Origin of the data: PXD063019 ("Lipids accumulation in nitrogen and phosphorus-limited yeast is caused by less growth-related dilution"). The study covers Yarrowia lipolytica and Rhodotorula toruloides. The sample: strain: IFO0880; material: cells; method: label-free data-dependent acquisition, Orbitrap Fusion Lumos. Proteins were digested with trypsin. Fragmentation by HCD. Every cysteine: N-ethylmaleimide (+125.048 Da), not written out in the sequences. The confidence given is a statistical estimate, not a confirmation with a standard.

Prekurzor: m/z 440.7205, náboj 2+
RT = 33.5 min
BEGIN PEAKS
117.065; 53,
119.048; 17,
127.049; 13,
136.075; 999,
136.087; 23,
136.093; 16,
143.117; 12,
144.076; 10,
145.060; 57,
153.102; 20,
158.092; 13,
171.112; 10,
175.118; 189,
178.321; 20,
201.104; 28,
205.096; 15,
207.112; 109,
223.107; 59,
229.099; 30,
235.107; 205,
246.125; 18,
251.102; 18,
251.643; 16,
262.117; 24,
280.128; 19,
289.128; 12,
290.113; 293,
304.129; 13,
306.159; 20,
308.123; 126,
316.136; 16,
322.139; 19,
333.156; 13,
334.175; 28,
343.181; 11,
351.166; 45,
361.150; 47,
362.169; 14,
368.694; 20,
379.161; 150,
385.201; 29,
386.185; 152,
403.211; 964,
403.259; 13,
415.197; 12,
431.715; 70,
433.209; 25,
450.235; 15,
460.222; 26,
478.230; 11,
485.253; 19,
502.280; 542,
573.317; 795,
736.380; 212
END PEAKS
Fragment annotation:
ion	m/z
y1	175.12
y2	306.16
y3	403.21
y4	502.28
y4 2+	251.64
y5	573.32
y6	736.38
y6 2+	368.69
b2	145.06
b3	308.12
b4	379.16
b5	478.23
y1-NH3	158.09
y3-H2O	385.20
y3-NH3	386.19
y4-NH3	485.25
b2-H2O	127.05
b3-H2O	290.11
b4-H2O	361.15
b5-H2O	460.22
a2	117.07
a3	280.13
a4	351.17
a5	450.24
prec-H2O 2+	431.72
int AV-CO	143.12
int AV	171.11
int PM-CO	201.10
int YA-CO	207.11
int SY-CO	223.11
int PM	229.10
int YA	235.11
int SY	251.10
int SYA-H2O	304.13
int SYA	322.14
int YAV	334.18
imm Y	136.08
Possible peptides:
* GSYAVPMR (confidence 99%)
Molecular formula: C38H61N11O11S; Precursor mass error: -0.9 ppm; Matched intensity: 95%; Cleavages seen: 6 of 7; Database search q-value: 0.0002; Neutral mass: 879.426 Da; Order taken from the database: G1-S2